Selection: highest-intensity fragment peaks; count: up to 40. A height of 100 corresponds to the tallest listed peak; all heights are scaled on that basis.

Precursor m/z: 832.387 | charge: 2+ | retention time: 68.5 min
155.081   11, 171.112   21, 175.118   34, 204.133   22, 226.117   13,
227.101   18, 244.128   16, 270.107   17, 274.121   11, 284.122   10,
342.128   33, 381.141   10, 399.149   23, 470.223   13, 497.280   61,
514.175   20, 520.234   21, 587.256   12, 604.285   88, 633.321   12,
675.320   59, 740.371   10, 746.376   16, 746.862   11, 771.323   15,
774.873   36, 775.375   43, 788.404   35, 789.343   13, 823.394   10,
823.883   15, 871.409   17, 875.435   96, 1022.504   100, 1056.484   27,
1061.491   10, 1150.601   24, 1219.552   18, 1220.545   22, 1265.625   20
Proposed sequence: DGPEDKFSLAPC[+57.0215]ATR - confident
PTMs: carbamidomethylation on C12
Formula: C70H110N20O25S
Calculated monoisotopic mass: 1662.7672 Da
Explained intensity: 73%
Cleavages seen: 10 of 14
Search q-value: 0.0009
Neutral mass: 1662.759 Da
Order not fixed by the main ion series: G2-P3, P11-T14
Matched peaks: 155.081 [internal-GP], 175.118 [y1], 227.101 [internal-PE], 244.128 [internal-DK], 270.107 [b3], 284.122 [internal-GPE], 342.128 [internal-PED], 381.141 [b4-H2O], 399.149 [b4], 470.223 [internal-PEDK], 514.175 [b5], 520.234 [internal-EDKF], 587.256 [y5-NH3], 604.285 [y5], 633.321 [y11++], 675.320 [y6], 771.323 [b7-H2O], 774.873 [y14++], 775.375 [y14++ isotope], 788.404 [y7], 789.343 [b7], 875.435 [y8], 1022.504 [y9], 1150.601 [y10], 1265.625 [y11]

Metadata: The digestion used trypsin. Measurements were performed with Q Exactive as the instrument.